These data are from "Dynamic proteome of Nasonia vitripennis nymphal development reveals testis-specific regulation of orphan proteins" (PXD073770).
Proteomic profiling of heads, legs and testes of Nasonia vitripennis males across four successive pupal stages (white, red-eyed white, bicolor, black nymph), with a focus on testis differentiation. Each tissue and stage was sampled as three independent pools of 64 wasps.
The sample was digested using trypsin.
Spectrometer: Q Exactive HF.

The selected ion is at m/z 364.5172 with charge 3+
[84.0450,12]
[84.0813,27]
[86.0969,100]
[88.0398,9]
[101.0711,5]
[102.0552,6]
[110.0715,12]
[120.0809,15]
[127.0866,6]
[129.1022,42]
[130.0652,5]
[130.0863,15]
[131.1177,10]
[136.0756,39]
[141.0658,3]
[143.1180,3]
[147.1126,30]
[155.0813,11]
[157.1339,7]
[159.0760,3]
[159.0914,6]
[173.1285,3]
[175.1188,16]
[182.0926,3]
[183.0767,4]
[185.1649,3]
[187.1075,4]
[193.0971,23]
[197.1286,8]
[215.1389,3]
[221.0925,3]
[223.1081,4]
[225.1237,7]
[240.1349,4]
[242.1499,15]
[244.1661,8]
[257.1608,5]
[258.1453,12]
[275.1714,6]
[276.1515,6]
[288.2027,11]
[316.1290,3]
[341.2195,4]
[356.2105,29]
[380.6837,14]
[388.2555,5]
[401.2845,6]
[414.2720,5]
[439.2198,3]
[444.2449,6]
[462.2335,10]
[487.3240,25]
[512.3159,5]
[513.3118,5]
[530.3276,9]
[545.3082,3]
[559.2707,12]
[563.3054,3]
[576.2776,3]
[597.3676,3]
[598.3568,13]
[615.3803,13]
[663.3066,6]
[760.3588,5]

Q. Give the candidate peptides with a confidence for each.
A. KLSDDAWEK
Est. probability: 0.99

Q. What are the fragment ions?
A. 84.05 is imm. E-H2O, 84.08 is imm. K-NH3, 86.10 is imm. L/I, 88.04 is imm. D, 102.06 is imm. E, 129.10 is y1-H2O, 130.09 is y1-NH3, 147.11 is y1, 159.09 is imm. W, 223.11 is y3-NH3^2+, 258.15 is y2-H2O, 276.15 is y2, 444.24 is b4, 462.23 is y3, 559.27 is b5